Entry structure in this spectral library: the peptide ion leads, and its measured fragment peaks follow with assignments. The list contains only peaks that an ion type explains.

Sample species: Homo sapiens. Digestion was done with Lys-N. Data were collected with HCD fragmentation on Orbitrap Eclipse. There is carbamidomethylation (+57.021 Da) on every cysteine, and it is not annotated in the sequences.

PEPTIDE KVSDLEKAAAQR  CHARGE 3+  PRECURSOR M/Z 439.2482
516.287 = 100 y5+
544.787 = 61 y10++
445.252 = 56 y4+
594.321 = 46 y11++
644.384 = 38 y6+
374.213 = 24 y3+
433.573 = 19 precursor-NH3+++
773.423 = 16 y7+
322.695 = 16 y6++
443.758 = 15 y8++
672.352 = 13 b6+
175.119 = 10 y1+
501.272 = 10 y9++
413.202 = 10 b4-NH3+
302.133 = 8 VSD internal
430.226 = 8 b4+
655.328 = 7 b6-NH3+
316.151 = 7 SDL internal
314.181 = 7 y6-NH3++
543.312 = 6 b5+
387.220 = 5 y7++
428.231 = 5 y4-NH3+
303.178 = 5 y2+
535.782 = 5 y10-H2O++
445.192 = 5 SDLE internal
1001.538 = 4 y9+
886.504 = 4 y8+
211.144 = 4 b2-NH3+
427.736 = 4 b8-NH3++
243.134 = 4 LE internal
800.447 = 4 b7+
378.210 = 3 y7-H2O++
200.176 = 3 a2+
515.318 = 3 a5+
203.066 = 3 SD internal
284.124 = 3 VSD-H2O internal
228.171 = 3 b2+
436.246 = 3 b8++
427.240 = 3 b8-H2O++
286.151 = 3 y2-NH3+
143.082 = 3 AA internal
210.159 = 2 b2-H2O+
654.351 = 2 b6-H2O+
How sure: 0.99

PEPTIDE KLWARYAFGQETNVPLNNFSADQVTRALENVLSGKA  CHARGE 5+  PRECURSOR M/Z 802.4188
783.395 = 100 b13++
832.928 = 90 b14++
879.971 = 65 y17++
120.081 = 43 F immonium
1067.553 = 31 y20++
1172.619 = 28 y22++
675.850 = 24 b11++
1164.099 = 23 y22-NH3++
953.499 = 23 y18++
726.376 = 22 b12++
1010.517 = 21 y19++
774.884 = 20 b13-NH3++
836.453 = 20 y16++
611.334 = 19 b10++
717.368 = 19 b12-H2O++
782.083 = 19 y22+++
774.389 = 19 b13-H2O++
183.149 = 18 PL-CO internal
362.203 = 17 y4+
186.123 = 17 GK internal
325.187 = 17 PLN internal
824.417 = 14 b14-NH3++
475.287 = 13 y5+
1059.026 = 12 y20-NH3++
439.227 = 12 PLNN internal
938.498 = 11 b16++ iso1
273.156 = 10 SGK internal
211.144 = 10 PL internal
743.423 = 10 y14++
701.697 = 9 b18+++
275.171 = 9 y3+
889.496 = 9 b7+
1052.039 = 8 b18++
1036.572 = 8 b8+
995.022 = 8 b17++
555.624 = 8 b14+++
823.924 = 8 b14-H2O++
938.002 = 7 b16++
688.398 = 7 y7+
218.150 = 7 y2+
1664.862 = 6 b14+
136.075 = 6 Y immonium
How sure: 0.99

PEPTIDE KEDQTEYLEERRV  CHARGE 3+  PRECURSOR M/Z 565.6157
783.871 = 100 y12++
719.350 = 76 y11++
559.940 = 39 precursor-NH3+++
661.837 = 33 y10++
775.366 = 15 y12-H2O++ iso1
597.809 = 14 y9++
774.866 = 14 y12-H2O++
653.326 = 11 y10-NH3++
482.762 = 11 y7++
280.169 = 10 y4++
671.350 = 10 y5-NH3+
244.093 = 9 DQ internal
215.647 = 8 y3++
947.499 = 8 y7-NH3+
136.076 = 8 Y immonium
240.135 = 7 b2-H2O+
547.285 = 7 y8++
652.830 = 6 y10-H2O++
430.286 = 6 y3+
731.318 = 4 b6+
373.171 = 4 b3+
How sure: 0.99

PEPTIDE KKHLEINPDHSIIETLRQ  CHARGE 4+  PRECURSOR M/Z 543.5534
646.352 = 100 y5+
759.436 = 84 y6+
129.102 = 84 b2++
517.307 = 43 y4+
650.346 = 40 b11++
529.786 = 39 b9-NH3++
433.898 = 28 b11+++
641.836 = 28 b11-NH3++
872.517 = 24 y7+
959.548 = 22 y8+
654.851 = 22 y11++
628.332 = 22 y5-H2O+
130.050 = 21 y1-NH3+
641.341 = 19 b11-H2O++
645.846 = 19 y11-H2O++
607.326 = 17 b10++ iso1
698.375 = 17 b12-NH3++
416.260 = 17 y3+
147.077 = 16 y1+
606.828 = 14 b10++
706.888 = 14 b12++
404.886 = 14 b10+++
423.745 = 12 b7-NH3++
375.236 = 12 b6++
213.087 = 12 PD internal
201.123 = 12 SI internal
768.416 = 11 y13++
529.289 = 11 b9-H2O++
538.296 = 11 b9++
173.129 = 10 SI-CO internal
318.696 = 10 b5++
548.804 = 9 y9++
697.887 = 9 b12-H2O++
How sure: 0.99